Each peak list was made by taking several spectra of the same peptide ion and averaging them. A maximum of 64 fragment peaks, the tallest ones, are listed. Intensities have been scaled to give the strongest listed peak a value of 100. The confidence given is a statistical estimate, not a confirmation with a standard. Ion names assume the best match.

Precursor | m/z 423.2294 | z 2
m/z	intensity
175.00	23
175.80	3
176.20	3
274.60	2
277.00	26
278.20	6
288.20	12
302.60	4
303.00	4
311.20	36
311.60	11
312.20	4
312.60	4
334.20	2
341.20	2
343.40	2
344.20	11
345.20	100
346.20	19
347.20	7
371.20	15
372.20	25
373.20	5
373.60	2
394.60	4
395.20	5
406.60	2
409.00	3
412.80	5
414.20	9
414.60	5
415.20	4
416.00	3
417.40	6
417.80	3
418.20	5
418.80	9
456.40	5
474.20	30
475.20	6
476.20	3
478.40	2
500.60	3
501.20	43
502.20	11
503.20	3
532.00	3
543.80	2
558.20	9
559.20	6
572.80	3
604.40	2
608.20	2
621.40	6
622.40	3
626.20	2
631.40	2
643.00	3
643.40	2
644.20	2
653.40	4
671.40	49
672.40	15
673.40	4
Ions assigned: 175.00 y1 | 288.20 y2 | 311.20 y5^2+ | 344.20 a3 | 345.20 y3 | 372.20 b3 | 373.20 b3 13C | 414.20 p-18^2+ | 474.20 y4 | 475.20 y4 13C | 501.20 b4 | 502.20 b4 13C | 558.20 b5 | 621.40 y5 | 622.40 y5 13C | 653.40 b6-18 | 671.40 b6 | 672.40 b6 13C
Peptide call: Q[Gln->pyro-Glu]LFEGLR
Conf.: high
Modifications: cyclisation to pyroglutamate on Q1
Formula: C39H60N10O11
Theoretical neutral mass: 844.4443 Da
Order not shown by the fragments: Q1-L2

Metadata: The biological material was derived from Danio rerio. Fragmentation was carried out by CID. Low-resolution MS/MS; allow 0.5 m/z on fragment masses.